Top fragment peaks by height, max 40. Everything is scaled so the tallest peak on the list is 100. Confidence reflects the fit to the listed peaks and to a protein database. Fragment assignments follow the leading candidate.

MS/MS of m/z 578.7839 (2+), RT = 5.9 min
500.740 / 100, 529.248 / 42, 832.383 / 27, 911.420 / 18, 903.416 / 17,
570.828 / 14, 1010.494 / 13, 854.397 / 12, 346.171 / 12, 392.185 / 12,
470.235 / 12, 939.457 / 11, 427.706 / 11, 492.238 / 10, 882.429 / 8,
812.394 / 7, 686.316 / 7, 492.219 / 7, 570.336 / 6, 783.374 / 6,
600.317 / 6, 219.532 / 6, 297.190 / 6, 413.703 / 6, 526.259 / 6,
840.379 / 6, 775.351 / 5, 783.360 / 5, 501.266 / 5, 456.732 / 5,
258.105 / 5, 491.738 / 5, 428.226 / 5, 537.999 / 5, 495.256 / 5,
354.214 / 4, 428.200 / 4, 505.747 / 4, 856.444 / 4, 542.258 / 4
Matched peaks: 346.171 = y4+, 775.351 = y8+, 832.383 = y9+, 903.416 = y10+, 500.740 = y11++, 529.248 = y12++, 882.429 = b10+, 939.457 = b11+, 470.235 = b11++, 1010.494 = b12+, 505.747 = b12++, 258.105 = y3-NH3+, 491.738 = y11-H2O++, 492.219 = y11-NH3++, 354.214 = int PAGK, 526.259 = int PAGKDG
Peptide call: VGPAGKDGEAGAQ
Certainty: 0.99
Formula: C47H77N15O19; Explained intensity: 61%; Bonds covered: 9 of 12; Source protein: Collagen alpha-1(I) chain (Col1a1, P11087); Location: 596-608; Protein's organism: Mus musculus; Measured neutral mass: 1155.553 Da; Residues whose order the peaks leave open: K6-E9

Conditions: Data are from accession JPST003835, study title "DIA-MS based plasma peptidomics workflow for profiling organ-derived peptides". The origin of the sample is Mus musculus. Recorded for this sample: material: kidney; extract: endogenous peptide extract. Which protease was used? None; the peptides were measured undigested. Recorded on timsTOF HT.